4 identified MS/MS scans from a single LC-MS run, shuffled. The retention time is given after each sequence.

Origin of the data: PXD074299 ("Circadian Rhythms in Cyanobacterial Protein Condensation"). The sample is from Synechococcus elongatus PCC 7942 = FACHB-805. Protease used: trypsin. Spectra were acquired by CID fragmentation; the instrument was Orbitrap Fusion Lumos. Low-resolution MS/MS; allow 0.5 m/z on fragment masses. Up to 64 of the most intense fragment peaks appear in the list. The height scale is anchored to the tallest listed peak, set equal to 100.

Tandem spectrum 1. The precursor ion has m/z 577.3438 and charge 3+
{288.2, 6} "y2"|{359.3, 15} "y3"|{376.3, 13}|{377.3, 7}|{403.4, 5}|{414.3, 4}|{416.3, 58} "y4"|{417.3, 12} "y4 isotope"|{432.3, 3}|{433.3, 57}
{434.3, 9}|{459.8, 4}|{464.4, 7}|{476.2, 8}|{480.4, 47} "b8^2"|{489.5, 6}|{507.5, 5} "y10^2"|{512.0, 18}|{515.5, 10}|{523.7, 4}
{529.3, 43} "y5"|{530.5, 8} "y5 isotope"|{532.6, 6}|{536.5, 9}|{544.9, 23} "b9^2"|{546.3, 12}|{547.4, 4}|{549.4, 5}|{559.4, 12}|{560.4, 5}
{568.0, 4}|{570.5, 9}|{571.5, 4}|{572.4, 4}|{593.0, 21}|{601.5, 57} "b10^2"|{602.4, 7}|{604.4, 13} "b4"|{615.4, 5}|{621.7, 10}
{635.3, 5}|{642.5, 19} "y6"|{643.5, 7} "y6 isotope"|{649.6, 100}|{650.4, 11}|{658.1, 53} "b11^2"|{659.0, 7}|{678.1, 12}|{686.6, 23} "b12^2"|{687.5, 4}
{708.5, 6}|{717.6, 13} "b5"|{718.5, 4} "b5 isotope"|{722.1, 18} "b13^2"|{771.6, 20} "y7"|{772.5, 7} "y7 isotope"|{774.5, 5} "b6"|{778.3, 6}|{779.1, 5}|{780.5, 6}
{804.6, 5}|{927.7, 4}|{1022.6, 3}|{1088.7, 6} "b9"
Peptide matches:
1. [+229.1629]-VGFAIGNAELIGALR (near certain)
Recorded at 88.6 min

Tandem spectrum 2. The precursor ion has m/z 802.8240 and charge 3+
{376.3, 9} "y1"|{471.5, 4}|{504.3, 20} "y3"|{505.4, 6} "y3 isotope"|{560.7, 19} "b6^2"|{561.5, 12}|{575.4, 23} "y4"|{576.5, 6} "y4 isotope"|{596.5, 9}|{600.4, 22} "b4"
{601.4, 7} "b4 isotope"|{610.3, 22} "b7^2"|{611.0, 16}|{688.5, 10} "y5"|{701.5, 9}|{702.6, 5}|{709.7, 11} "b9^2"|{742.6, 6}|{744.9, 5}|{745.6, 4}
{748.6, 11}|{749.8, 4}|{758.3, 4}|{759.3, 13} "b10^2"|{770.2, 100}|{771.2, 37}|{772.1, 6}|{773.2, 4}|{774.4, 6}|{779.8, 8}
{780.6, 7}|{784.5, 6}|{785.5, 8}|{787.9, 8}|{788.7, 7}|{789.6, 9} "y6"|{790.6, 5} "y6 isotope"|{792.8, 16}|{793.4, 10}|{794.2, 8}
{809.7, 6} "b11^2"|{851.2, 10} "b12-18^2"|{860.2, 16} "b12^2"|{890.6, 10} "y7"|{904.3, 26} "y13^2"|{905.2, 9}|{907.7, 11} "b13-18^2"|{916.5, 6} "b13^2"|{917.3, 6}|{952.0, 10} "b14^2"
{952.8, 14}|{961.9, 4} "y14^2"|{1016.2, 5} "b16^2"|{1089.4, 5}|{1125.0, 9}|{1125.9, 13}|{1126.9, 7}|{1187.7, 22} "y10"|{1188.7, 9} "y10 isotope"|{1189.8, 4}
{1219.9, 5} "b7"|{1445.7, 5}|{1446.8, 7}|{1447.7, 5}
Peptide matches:
1. [+229.1629]-AALDYK[+229.1629]VPTVTTIAGAK[+229.1629] (near certain)
Recorded at 75.0 min

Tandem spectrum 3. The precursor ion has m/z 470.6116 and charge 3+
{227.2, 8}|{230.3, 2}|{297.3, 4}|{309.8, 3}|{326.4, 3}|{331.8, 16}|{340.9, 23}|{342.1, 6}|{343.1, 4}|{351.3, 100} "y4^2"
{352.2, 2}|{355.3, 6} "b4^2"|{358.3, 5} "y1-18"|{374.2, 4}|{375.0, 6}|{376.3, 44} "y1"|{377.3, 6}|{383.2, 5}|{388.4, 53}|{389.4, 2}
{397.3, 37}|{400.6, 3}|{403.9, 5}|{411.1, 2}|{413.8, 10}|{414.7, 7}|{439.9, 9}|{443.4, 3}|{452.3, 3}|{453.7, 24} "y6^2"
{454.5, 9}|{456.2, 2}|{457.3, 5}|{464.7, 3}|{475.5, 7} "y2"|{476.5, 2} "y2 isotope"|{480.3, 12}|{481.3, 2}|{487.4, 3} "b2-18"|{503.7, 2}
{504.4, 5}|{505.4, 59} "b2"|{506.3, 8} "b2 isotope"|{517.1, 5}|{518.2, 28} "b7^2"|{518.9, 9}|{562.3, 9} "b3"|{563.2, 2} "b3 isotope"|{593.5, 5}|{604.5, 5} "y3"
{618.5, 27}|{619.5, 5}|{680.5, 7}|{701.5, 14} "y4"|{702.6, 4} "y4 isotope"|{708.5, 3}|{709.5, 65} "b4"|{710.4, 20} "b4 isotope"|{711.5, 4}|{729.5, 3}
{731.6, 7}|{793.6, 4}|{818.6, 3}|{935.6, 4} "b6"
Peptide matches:
1. [+229.1629]-FQGFPEVK[+229.1629] (near certain)
Recorded at 75.4 min

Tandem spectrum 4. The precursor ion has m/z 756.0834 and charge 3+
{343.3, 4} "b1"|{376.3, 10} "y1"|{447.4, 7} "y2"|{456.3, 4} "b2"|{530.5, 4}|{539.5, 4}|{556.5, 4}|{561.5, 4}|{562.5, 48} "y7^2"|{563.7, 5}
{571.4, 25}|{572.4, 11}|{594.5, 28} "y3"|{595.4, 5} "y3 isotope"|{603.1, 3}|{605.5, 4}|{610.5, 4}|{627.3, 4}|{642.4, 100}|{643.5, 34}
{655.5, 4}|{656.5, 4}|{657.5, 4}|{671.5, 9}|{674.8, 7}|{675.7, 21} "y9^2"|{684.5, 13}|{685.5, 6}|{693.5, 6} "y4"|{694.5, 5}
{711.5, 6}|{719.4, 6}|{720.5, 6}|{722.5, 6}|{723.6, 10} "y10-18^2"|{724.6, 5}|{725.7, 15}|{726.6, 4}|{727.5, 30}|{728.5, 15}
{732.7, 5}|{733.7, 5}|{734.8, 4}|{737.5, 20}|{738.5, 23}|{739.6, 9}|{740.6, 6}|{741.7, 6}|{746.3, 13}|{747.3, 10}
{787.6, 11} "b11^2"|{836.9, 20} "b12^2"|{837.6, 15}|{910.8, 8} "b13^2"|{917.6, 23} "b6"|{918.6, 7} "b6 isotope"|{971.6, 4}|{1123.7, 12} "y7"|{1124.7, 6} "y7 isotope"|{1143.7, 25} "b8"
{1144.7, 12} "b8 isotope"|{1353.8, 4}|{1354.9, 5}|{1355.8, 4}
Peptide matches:
1. [+229.1629]-LLFEANPEPM[+15.9949]WVFAK[+229.1629] (near certain)
Recorded at 93.7 min